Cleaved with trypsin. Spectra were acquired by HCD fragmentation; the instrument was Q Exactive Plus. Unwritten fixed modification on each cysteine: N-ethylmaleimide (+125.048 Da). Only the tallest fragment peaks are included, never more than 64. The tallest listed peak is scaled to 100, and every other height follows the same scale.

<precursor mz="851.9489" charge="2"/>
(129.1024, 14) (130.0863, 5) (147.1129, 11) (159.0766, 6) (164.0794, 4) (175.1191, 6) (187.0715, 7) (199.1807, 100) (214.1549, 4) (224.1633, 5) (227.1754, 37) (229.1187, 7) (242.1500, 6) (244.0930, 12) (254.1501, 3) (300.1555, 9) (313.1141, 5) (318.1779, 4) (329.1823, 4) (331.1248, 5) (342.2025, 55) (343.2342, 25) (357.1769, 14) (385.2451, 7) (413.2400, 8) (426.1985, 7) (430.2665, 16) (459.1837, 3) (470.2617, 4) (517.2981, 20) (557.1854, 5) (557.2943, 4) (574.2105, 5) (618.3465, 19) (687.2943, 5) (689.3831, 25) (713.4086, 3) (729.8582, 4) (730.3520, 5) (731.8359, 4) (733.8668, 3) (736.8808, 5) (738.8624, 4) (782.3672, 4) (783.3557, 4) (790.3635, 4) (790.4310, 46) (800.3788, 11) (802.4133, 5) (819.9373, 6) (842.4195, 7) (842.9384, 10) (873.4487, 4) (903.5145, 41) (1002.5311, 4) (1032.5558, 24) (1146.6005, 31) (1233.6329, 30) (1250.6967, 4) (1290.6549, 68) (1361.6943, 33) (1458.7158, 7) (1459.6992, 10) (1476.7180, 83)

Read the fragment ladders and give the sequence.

The neutral mass calculated from the precursor m/z 851.9489 and charge 2+ is 1701.883 Da.

y series, read from the C-terminus, beginning at water plus a proton (19.018):
y1 147.1129: +128.0951 = K
y3 343.2342: +196.1213 = possibly P + V
y4 430.2665: +87.0323 = S
y5 517.2981: +87.0316 = S
y6 618.3465: +101.0484 = T
y7 689.3831: +71.0366 = A
y8 790.4310: +101.0479 = T
y9 903.5145: +113.0835 = L/I
y10 1032.5558: +129.0413 = E
y11 1146.6005: +114.0447 = N
y12 1233.6329: +87.0324 = S
y13 1290.6549: +57.0220 = G
y14 1361.6943: +71.0394 = A
y15 1476.7180: +115.0237 = D
Step from the last y ion to MH+: 226.17 = perhaps L/I + L/I

From the N-terminus, the b series, with one proton (1.007) as its origin:
b2 227.1754: +226.1681 = perhaps L/I + L/I
b3 342.2025: +115.0271 = D
b4 413.2400: +71.0375 = A
b5 470.2617: +57.0217 = G
b6 557.2943: +87.0326 = S
b8 800.3788: +243.0845 = possibly D + Q, or E + N, or G + W

Combined: {226.1681}DAGSNELTATSS{196.1213}K. These steps give only the mass of each gap. Mass does not tell L from I, so L stands for either.

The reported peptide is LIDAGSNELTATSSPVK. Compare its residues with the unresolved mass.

LI weighs 226.168, for the gap of 226.1681.
PV weighs 196.121, for the gap of 196.1213.
Its calculated mass is 1701.878 Da, and the precursor gives 1701.883.

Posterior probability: 98%
Assigned peaks: 199.18 a2 | 1476.72 y15 | 1290.65 y13 | 342.20 b3 | 790.43 y8 | 903.51 y9 | 227.18 b2 | 1361.69 y14 | 1146.60 y11 | 1233.63 y12 | 689.38 y7 | 343.23 y3 | 1032.56 y10 | 517.30 y5 | 618.35 y6 | 430.27 y4 | 129.10 y1-H2O | 357.18 int. NEL | 244.09 int. NE | 800.38 b8 | 147.11 y1 | 842.94 precursor-H2O^2 | 1459.70 y15-NH3 | 300.16 int. IDA | 413.24 b4 | 229.12 int. ID | 1458.72 y15-H2O | 187.07 int. DA | 385.25 a4 | 159.08 int. DA-CO | 130.09 y1-NH3 | 331.12 int. SNE | 730.35 y15-NH3^2 | 313.11 int. SNE-H2O | 783.36 b8-NH3 | 738.86 y15^2 | 470.26 b5 | 782.37 b8-H2O | 729.86 y15-H2O^2 | 557.29 b6